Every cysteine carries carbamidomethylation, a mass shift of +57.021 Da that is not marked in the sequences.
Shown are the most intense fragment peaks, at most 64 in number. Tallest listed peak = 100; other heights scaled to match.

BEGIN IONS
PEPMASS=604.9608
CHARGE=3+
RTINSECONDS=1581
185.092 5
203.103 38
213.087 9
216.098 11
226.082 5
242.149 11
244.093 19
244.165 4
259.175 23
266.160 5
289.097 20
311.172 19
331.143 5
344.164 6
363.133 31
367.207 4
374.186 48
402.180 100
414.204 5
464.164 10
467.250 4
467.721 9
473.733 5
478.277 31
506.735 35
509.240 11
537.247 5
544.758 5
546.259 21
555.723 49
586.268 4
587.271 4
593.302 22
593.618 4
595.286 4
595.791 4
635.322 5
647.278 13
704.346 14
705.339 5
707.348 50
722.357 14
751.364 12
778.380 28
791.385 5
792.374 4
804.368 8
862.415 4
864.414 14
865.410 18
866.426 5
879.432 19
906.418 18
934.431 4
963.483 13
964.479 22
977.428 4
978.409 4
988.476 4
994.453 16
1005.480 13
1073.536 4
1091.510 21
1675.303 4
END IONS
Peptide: KHTGPNSPDTANDGFVR (99%)
PTMs: none
Chemical formula: C76H117N25O27
Theoretical neutral mass: 1811.8551 Da
Matched intensity: 32%
Neutral mass: 1811.861 Da
Order not shown by the fragments: K1-H2, G4-N6, G14-R17
Labelled peaks: [(478.277, "y4"), (593.302, "y5 +D"), (707.348, "y6 +N"), (778.380, "y7 +A"), (879.432, "y8 +T"), (994.453, "y9 +D"), (1091.510, "y10 +P"), (546.259, "y10++"), (266.160, "b2 +KH"), (367.207, "b3 +T"), (635.322, "b6 +GPN"), (722.357, "b7 +S"), (934.431, "b9 +PD"), (467.721, "b9++"), (862.415, "y8-NH3"), (977.428, "y9-NH3"), (537.247, "y10-H2O++"), (704.346, "b7-H2O"), (705.339, "b7-NH3"), (509.240, "b10-H2O++"), (544.758, "b11-H2O++")]

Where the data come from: Derived from Homo sapiens. Fragmentation: HCD.